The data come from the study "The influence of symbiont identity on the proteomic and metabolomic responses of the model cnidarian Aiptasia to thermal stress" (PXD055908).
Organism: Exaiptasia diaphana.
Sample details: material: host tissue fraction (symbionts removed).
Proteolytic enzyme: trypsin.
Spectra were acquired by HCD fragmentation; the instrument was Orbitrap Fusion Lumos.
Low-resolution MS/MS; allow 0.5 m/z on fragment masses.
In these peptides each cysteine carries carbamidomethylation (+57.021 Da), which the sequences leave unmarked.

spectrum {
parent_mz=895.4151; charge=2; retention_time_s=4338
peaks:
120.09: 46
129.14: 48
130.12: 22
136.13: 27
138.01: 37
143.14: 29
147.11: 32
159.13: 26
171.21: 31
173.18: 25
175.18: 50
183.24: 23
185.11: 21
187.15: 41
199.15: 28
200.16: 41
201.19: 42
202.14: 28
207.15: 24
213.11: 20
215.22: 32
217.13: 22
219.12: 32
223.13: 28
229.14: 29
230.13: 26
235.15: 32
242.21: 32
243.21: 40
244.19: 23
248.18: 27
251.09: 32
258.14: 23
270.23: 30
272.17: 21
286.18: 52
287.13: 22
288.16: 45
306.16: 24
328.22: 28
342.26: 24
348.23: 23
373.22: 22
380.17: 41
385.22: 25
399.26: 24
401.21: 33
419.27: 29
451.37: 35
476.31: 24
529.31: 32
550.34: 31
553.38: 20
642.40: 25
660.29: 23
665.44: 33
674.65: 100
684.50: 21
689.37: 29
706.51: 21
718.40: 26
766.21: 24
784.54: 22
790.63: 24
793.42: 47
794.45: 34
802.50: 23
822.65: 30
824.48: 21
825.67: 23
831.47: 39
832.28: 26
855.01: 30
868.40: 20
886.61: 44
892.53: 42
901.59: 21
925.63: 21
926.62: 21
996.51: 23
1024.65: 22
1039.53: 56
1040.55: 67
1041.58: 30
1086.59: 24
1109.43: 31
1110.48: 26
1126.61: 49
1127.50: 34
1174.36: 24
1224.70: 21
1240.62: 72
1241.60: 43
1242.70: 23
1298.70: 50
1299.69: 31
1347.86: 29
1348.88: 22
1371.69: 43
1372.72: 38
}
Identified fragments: [(175.18, "y1+ +R"), (451.37, "y3+ +FE"), (550.34, "y4+ +V"), (665.44, "y5+ +D"), (793.42, "y6+ +Q"), (892.53, "y7+ +V"), (1039.53, "y8+ +F"), (1126.61, "y9+ +S"), (1240.62, "y10+ +N"), (1371.69, "y11+ +M"), (219.12, "b2+ +AM[Oxidation]"), (306.16, "b3+ +S"), (419.27, "b4+ +I"), (201.19, "b2-H2O+"), (288.16, "b3-H2O+"), (401.21, "b4-H2O+"), (886.61, "p-H2O++"), (120.09, "imm. F"), (1127.50, "y9+ isotope"), (1241.60, "y10+ isotope"), (1372.72, "y11+ isotope")]
Assignment: AM[Oxidation]SIMNSFVQDVFER (99%)
Modified residues: oxidation on M2; Calculated mass: 1788.8175 Da; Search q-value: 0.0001; Measured neutral mass: 1788.816 Da; Residues the ladder does not order: A1-M2, F13-E14